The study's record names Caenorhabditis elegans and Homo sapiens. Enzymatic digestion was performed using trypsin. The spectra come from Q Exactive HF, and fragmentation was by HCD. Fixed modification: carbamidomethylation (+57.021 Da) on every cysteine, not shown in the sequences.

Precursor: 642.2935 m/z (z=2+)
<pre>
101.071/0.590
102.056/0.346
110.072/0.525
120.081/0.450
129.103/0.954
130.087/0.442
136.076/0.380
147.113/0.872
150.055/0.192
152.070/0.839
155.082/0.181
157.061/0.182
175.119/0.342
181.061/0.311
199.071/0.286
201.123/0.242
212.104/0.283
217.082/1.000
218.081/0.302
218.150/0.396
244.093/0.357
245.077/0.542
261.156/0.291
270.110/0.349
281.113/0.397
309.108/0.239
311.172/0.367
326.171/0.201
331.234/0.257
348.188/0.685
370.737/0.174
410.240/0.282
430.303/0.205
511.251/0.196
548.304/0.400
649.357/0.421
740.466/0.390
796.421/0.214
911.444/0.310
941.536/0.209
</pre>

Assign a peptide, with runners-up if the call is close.
DEQDFTSISNK
Confidence: very strong, 99%
Other contenders: none

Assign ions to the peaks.
ion	m/z
a2	217.082
y1-H2O	129.103
y1	147.113
y3	348.188
immonium Q	101.071
b2	245.077
immonium F	120.081
y1-NH3	130.087
y6	649.357
y5	548.304
immonium E	102.056
y8	911.444
y2	261.156
y7	796.421
y9-H2O++	511.251

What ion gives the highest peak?
Peak at m/z 217.082, assigned a2: the first 2 residues (DE), charge 1+, minus CO.

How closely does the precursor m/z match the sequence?
The calculated m/z is 642.2911, so the error is +3.7 ppm.